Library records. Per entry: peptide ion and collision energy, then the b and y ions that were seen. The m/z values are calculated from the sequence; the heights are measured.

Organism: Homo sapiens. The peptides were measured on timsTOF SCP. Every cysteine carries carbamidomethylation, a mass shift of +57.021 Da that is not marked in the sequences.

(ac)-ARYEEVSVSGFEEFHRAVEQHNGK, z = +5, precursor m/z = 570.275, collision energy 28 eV
488.740	674	b8^2
562.262	395	b4
583.295	500	y5
588.305	302	y10^2
691.305	999	b5
790.373	256	b6
790.882	801	y13^2
811.406	151	y7
877.405	360	b7
882.443	296	y8
892.927	796	y15^2
936.443	70	y16^2
976.473	302	b8
1175.603	52	y10

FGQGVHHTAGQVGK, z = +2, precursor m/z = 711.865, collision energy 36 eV
303.203	999	y3
333.156	807	b3
390.177	216	b4
431.261	491	y4
488.283	916	y5
489.246	816	b5
559.320	716	y6
626.305	758	b6
660.367	608	y7
763.363	566	b7
797.426	699	y8
864.411	150	b8
934.485	441	y9
935.448	599	b9
1090.575	633	y11
1120.528	475	b11
1219.597	566	b12

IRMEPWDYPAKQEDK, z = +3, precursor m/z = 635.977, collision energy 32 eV
262.140	616	y2
359.690	534	y6^2
391.182	357	y3
407.207	487	b6^2
408.217	857	y7^2
464.721	469	b7^2
489.748	629	y8^2
519.241	353	y4
530.276	405	b4
627.328	551	b5
630.298	637	b10^2
647.336	310	y5
718.373	366	y6
758.374	702	b12^2
815.426	999	y7
822.896	693	b13^2
880.409	560	b14^2
928.435	413	b7
978.489	306	y8
1091.498	151	b8
1093.516	340	y9
1259.588	43	b10